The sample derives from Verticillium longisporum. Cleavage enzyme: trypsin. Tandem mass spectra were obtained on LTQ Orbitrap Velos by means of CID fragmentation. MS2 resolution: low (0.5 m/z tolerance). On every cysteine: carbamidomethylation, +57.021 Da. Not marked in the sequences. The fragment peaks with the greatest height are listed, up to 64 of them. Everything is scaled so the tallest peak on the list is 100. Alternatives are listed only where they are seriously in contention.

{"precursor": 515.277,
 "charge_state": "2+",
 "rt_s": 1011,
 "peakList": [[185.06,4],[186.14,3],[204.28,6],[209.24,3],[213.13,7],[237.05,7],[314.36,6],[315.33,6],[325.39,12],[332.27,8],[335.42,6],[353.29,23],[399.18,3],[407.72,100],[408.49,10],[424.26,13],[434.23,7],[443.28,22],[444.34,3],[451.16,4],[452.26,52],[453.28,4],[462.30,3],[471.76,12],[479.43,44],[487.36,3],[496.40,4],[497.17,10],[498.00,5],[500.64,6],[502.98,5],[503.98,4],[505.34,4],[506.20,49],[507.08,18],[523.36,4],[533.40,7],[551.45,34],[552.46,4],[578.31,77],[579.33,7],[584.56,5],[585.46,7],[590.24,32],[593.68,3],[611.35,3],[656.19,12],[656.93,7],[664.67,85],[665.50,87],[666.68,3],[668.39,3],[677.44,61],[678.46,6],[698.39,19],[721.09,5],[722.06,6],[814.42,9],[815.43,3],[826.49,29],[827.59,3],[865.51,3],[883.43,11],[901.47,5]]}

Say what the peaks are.
407.72 y7^2+, 578.31 y5, 677.44 y6, 452.26 b5, 506.20 parent-H2O^2+, 479.43 y4, 551.45 b6, 826.49 b8, 353.29 b4, 443.28 y8^2+, 698.39 b7, 424.26 a5, 471.76 y9^2+, 883.43 b9, 814.42 y7, 332.27 y3, 533.40 b6-H2O, 434.23 b5-H2O, 579.33 y5 isotope, 678.46 y6 isotope, 204.28 y2, 552.46 b6 isotope, 453.28 b5 isotope, 523.36 a6, 827.59 b8 isotope, 462.30 y4-NH3, 815.43 y7 isotope, 865.51 b9-H2O

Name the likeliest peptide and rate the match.
* SGAHVVFQGK: very strong